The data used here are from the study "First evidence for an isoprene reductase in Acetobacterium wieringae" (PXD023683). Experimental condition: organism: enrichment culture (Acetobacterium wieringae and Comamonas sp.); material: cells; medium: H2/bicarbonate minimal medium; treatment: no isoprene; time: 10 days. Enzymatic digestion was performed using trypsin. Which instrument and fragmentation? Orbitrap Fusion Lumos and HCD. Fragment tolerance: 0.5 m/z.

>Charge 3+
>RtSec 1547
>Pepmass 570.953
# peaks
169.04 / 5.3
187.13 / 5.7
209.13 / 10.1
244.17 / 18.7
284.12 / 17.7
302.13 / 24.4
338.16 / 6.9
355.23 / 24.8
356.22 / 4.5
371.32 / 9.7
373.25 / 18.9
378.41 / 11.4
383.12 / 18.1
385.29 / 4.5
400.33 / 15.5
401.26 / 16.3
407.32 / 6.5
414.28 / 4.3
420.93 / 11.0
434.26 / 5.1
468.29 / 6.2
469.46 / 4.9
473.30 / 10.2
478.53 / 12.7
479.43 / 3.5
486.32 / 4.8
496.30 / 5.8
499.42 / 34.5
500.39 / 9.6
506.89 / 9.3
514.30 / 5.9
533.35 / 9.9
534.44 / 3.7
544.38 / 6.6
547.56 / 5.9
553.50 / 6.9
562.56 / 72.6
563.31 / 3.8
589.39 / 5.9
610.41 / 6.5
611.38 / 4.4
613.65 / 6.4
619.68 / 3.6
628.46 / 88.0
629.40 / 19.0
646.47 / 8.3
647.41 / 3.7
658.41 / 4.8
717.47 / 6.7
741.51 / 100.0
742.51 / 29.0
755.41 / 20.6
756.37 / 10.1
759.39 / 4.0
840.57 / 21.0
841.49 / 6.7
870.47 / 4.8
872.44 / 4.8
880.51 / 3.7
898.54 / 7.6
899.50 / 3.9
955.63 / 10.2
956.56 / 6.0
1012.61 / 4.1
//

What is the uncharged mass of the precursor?
Using (m/z − 1.00728) × 3, the mass is 1709.837 Da.

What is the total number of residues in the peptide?
The peptide has 16 residues.

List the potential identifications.
- AHEFKDIDPNAPTGAK, secure

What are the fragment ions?
b2 209.13; b3 338.16; y8^2 378.41; y5 473.30; y6 544.38; y7 658.41; y8 755.41; y8+i 756.37; y9 870.47

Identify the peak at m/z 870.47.
m/z 870.47 = y9; the last 9 residues (DPNAPTGAK), charge 1+.